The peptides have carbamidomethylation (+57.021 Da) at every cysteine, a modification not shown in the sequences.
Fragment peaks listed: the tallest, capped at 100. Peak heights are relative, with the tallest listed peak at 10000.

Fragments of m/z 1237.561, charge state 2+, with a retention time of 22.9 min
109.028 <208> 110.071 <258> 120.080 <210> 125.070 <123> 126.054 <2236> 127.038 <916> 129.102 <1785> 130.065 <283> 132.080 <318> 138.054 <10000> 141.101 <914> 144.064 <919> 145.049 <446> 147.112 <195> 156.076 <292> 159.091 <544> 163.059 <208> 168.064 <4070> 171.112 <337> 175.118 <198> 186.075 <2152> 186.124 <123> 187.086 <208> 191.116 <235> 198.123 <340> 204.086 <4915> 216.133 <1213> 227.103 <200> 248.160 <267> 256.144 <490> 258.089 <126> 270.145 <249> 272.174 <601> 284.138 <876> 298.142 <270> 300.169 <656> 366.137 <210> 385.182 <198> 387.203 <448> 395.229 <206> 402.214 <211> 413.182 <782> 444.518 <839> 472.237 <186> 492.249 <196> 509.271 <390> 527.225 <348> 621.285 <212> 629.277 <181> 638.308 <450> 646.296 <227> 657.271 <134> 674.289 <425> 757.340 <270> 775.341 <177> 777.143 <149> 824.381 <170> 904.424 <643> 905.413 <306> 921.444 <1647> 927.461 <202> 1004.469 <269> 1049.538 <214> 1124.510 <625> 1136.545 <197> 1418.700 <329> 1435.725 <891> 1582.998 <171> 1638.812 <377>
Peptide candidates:
1. LWSKPWENFTK plus an N-glycan near 1038 Da; its composition is open, 90%
Peaks accounted for:
| m/z | ion |
|---|---|
| 120.080 | immonium F |
| 129.102 | y1-18 |
| 138.054 | ox HexNAc fragment |
| 144.064 | ox HexNAc fragment |
| 147.112 | y1 |
| 159.091 | immonium W |
| 168.064 | ox HexNAc-2H2O |
| 186.075 | ox HexNAc-H2O |
| 198.123 | int. SK-18 |
| 204.086 | ox HexNAc |
| 216.133 | int. SK |
| 248.160 | y2 |
| 256.144 | int. PW-28 |
| 272.174 | a2 |
| 284.138 | int. PW |
| 300.169 | b2 |
| 366.137 | ox HexHexNAc |
| 387.203 | b3 |
| 395.229 | y3 |
| 402.214 | int. WSK |
| 413.182 | int. PWE |
| 492.249 | y4-17 |
| 509.271 | y4 |
| 527.225 | int. PWEN |
| 621.285 | y5-17 |
| 638.308 | y5 |
| 674.289 | int. PWENF |
| 775.341 | int. PWENFT |
| 824.381 | y6 |
| 904.424 | y7-17 |
| 921.444 | y7 |
| 927.461 | b7 |
| 1049.538 | y8 |
| 1435.725 | Y0 |
| 1638.812 | Y1 |

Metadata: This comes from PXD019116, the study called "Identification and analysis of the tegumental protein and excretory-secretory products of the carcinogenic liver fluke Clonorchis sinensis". The study covers Rattus norvegicus and Clonorchis sinensis. Sample conditions: time: adult stage. The digestion used trypsin. The peptides were measured on LTQ Orbitrap Elite.